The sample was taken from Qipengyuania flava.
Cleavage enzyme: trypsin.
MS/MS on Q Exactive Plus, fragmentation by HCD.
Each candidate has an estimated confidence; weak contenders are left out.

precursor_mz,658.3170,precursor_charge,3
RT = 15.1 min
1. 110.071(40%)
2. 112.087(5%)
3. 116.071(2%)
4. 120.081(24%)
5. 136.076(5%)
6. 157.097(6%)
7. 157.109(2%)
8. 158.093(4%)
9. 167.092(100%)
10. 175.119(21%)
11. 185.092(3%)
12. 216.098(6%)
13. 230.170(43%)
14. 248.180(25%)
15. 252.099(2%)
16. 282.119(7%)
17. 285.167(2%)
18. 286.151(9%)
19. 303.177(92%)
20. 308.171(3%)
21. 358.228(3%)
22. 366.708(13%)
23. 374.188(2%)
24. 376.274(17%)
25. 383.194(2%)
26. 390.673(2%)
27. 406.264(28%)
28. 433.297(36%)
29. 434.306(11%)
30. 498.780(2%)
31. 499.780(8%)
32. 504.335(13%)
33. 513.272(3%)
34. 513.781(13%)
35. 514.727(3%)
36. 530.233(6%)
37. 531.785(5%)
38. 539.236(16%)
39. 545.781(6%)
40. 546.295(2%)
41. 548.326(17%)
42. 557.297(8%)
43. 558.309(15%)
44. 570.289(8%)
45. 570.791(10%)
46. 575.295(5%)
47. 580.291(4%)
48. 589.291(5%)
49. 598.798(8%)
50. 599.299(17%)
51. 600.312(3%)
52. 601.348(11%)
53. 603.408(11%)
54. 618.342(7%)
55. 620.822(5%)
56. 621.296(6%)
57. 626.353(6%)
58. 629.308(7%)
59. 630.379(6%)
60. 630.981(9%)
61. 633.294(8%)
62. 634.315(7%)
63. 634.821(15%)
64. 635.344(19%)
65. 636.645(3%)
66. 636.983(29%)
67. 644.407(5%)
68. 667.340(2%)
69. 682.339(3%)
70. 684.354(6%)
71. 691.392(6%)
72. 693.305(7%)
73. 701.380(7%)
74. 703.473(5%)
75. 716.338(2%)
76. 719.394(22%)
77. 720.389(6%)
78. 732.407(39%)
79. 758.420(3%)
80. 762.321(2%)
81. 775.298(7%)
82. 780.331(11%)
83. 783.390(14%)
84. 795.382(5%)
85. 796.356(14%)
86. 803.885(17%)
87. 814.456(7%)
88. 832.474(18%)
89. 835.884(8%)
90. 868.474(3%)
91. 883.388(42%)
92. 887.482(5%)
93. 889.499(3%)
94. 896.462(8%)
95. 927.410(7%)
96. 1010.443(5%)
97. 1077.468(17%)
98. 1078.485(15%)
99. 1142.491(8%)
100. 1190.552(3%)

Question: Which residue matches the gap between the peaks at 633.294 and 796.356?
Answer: For a gap of 163.062, the match is tyrosine (Y), with residue mass 163.063.

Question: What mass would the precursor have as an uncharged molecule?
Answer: Neutral mass = 3 × (m/z − 1.00728) = 1971.929 Da.

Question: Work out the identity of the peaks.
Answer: 175.119 is y1, 303.177 is y2, 633.294 is y5, 796.356 is y6, 883.388 is y7, 1077.468 is y8, 539.236 is y8++, 1190.552 is y9, 682.339 is b4, 783.390 is b5, 545.781 is b7++, 589.291 is b8++, 835.884 is b12++, 157.109 is y1-H2O, 158.093 is y1-NH3, 285.167 is y2-H2O, 286.151 is y2-NH3, 530.233 is y8-H2O++, 618.342 is b4-CH4SO, 719.394 is b5-CH4SO, 832.474 is b6-CH4SO, 580.291 is b8-H2O++, 406.264 is a2, 636.983 is p-CH4SO+++, 110.071 is H immonium, 112.087 is R-NH3 immonium, 120.081 is F immonium, 136.076 is Y immonium, 230.170 is intact tag

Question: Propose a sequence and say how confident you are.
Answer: [TMT6plex]-GFM[Oxidation]TTIH[Carbamidomethyl]SYTNDQR [0.90]

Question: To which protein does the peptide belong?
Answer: Glyceraldehyde-3-phosphate dehydrogenase (gap, A0A5P6NC69), residues 174 to 187 (shared; other genes: 1).

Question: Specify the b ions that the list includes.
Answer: b4, b5, b7, b8 and b12.

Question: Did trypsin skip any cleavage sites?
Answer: No missed cleavages.